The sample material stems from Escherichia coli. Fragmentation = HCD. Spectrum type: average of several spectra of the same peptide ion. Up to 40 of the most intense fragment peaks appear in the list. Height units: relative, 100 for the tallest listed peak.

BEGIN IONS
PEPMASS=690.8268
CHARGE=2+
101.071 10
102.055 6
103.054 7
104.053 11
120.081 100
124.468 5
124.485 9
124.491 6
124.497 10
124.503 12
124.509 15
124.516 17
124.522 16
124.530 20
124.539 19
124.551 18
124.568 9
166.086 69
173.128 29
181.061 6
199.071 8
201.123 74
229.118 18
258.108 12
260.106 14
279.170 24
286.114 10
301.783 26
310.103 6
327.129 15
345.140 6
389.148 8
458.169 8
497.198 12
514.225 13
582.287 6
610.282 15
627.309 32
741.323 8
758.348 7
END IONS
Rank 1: DLNGNIMQESLF - very strong
Modifications: none; Molecular formula: C59H93N15O21S
Labelled peaks: imm Q = 101.071, imm E = 102.055, imm M = 104.053, imm F = 120.081, y1 = 166.086, a2 = 201.123, b2 = 229.118, internal QE = 258.108, internal MQ = 260.106, y2 = 279.170, internal NGN = 286.114, internal QES-H2O = 327.129, internal QES = 345.140, internal MQE = 389.148, b5-NH3 = 497.198, b5 = 514.225, b6-NH3 = 610.282, b6 = 627.309, b7-NH3 = 741.323, b7 = 758.348